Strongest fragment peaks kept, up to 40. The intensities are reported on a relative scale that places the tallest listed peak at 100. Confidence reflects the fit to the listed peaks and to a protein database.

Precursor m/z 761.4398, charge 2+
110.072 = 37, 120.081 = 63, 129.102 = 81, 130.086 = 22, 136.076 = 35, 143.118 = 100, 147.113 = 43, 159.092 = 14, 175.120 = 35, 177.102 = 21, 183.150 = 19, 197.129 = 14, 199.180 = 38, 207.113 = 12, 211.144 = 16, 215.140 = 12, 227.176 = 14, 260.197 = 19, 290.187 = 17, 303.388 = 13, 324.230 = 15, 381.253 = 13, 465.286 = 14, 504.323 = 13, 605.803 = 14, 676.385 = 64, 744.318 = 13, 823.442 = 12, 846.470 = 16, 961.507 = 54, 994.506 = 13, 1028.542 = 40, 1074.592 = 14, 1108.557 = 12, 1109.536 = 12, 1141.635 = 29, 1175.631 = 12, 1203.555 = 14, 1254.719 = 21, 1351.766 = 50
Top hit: (cam)-IPLLSDLTHQISK [probable]
Monoisotopic mass: 1520.8562 Da
Precursor error: +5.8 ppm
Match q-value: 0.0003
Protein: Peroxiredoxin-4 (PRDX4, Q13162)
Neutral mass: 1520.865 Da
Matched peaks: 143.118 -> a_1, 129.102 -> y_1-H2O, 676.385 -> y_12^2, 1351.766 -> y_12, 147.113 -> y_1, 1028.542 -> y_9, 199.180 -> internal LL-CO, 110.072 -> imm H, 1141.635 -> y_10, 130.086 -> y_1-NH3, 1254.719 -> y_11, 183.150 -> internal PL-CO, 211.144 -> internal PL, 324.230 -> internal PLL, 227.176 -> internal LL, 197.129 -> internal LT-H2O, 381.253 -> b_3, 1175.631 -> b_10, 215.140 -> internal LT

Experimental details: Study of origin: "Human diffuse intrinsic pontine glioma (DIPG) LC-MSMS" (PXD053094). Origin (species): Homo sapiens. The study examines how H3.3K27M oncohistones drive CREB5/ID1 expression to sustain stem-like states in diffuse intrinsic pontine glioma cells, and how CREB5 cooperates with BRG1. Flag-tag immunoprecipitation coupled with mass spectrometry was used to identify interaction partners of a Flag-tagged bait, compared with an empty-vector control. Proteins were digested with trypsin. How were the spectra acquired? On Q Exactive HF, using HCD.